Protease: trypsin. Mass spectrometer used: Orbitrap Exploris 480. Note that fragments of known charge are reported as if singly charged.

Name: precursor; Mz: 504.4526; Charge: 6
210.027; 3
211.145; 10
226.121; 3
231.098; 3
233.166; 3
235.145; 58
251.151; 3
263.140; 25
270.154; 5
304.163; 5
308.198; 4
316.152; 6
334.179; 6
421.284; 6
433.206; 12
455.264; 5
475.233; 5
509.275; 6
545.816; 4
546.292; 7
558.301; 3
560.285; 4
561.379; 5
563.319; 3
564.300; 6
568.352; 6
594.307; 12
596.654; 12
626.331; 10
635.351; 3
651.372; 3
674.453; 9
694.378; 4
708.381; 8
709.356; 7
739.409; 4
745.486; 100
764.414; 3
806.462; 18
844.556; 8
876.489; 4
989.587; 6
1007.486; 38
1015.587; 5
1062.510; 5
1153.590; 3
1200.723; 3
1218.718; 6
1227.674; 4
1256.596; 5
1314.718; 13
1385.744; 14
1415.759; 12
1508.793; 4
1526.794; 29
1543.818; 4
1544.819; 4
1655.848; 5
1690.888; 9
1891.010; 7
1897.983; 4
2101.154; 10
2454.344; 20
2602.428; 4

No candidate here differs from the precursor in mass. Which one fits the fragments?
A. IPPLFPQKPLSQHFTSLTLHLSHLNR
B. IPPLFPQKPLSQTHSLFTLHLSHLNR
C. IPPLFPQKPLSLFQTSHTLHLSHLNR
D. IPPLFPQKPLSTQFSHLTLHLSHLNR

C fits best. Series b and y, matched ions: 14 for A, 14 for B, 19 for C and 14 for D.

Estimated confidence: 0.99
Assigned peaks: 270.154 -> y4^2, 626.331 -> y5, 876.489 -> y7, 545.816 -> y9^2, 1227.674 -> y10, 1314.718 -> y11, 1415.759 -> y12, 708.381 -> y12^2, 1543.818 -> y13, 1690.888 -> y14, 564.300 -> y14^3, 1891.010 -> y16, 2101.154 -> y18, 2454.344 -> y21, 211.145 -> b2, 308.198 -> b3, 421.284 -> b4, 568.352 -> b5, 1218.718 -> b11, 1526.794 -> y13-NH3, 1200.723 -> b11-H2O, 2602.428 -> b23-H2O, 455.264 -> PPLF internal, 1544.819 -> y13 iso1